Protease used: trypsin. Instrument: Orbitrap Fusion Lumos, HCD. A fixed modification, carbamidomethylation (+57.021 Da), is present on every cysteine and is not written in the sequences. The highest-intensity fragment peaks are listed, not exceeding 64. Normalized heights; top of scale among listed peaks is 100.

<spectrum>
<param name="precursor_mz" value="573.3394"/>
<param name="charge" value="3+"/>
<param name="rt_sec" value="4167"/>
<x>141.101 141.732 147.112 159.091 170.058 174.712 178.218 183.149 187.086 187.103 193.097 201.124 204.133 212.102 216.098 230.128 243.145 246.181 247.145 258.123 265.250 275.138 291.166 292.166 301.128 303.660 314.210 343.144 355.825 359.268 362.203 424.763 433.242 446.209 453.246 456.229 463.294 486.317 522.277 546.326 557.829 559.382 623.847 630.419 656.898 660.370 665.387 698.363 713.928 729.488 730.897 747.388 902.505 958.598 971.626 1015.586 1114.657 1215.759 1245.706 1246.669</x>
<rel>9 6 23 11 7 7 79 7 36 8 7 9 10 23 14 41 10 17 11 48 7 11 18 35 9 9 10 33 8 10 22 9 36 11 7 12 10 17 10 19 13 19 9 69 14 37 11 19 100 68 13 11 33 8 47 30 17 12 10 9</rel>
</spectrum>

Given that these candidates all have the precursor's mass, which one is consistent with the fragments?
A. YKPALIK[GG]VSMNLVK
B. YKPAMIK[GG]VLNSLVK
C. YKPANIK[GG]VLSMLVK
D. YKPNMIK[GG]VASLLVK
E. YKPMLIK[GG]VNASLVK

The peptide is YKPNMIK[GG]VASLLVK (D). Matches (b and y ions) = 9 for A, 6 for B, 6 for C, 13 for D and 6 for E.

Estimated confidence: 99%
Identified fragments:
  713.93 y12 2+
  630.42 y6
  729.49 y7
  971.63 y8
  292.17 b2
  343.14 internal PNM
  147.11 y1
  559.38 y5
  698.36 internal PNMIK[GG]
  486.32 y8 2+
  246.18 y2
  1215.76 y10
  456.23 internal PNMI
  747.39 b6
  275.14 b2-NH3
  314.21 internal SLL
  359.27 y3
  1246.67 b10